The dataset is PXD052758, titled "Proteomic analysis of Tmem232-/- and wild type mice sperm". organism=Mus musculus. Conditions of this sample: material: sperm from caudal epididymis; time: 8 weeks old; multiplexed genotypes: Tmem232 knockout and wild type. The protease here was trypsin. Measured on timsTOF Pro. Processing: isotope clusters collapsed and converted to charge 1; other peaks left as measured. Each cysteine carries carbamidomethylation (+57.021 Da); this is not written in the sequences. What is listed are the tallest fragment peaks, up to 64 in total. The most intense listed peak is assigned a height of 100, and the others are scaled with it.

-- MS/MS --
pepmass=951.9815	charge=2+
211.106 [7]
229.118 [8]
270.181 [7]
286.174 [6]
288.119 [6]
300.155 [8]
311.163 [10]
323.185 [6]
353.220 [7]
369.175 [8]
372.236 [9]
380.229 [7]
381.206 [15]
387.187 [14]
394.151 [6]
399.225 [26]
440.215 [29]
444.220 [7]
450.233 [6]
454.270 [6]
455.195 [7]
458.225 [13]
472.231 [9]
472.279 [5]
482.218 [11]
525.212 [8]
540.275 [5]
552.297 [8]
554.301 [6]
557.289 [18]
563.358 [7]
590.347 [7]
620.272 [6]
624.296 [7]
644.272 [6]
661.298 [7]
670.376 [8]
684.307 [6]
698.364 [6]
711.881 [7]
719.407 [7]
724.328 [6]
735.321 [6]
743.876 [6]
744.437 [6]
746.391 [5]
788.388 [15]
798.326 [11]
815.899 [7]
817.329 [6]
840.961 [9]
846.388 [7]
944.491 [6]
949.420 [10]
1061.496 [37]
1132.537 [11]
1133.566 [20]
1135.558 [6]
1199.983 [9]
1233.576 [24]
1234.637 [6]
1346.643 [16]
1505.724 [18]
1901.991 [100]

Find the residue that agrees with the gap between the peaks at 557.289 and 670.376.
The peaks are 113.087 apart, matching leucine or isoleucine (L/I) with residue mass 113.084.

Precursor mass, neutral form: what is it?
Taking the proton mass 1.00728 off the m/z and then multiplying by 2 gives 1901.948 Da.

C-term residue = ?
Lysine, K.

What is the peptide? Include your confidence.
EVAVSALTALCSEYYVK [very high]

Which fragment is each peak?
788.388 = y6 | 1061.496 = y8 +LC | 1132.537 = y9 +A | 1233.576 = y10 +T | 1346.643 = y11 +L | 229.118 = b2 +EV | 300.155 = b3 +A | 399.225 = b4 +V | 557.289 = b6 +SA | 670.376 = b7 +L | 554.301 = y4-18 | 743.876 = y13-18^2 | 211.106 = b2-18 | 270.181 = VAV internal | 286.174 = ALT internal

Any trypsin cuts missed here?
Missed sites: 0.

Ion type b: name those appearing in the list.
b2, b3, b4, b6 and b7.

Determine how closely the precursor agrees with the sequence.
By calculation the m/z is 951.9795, which means an error of +2.1 ppm.

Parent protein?
Tubulin-specific chaperone D (Tbcd, Q8BYA0), residues 729 to 745.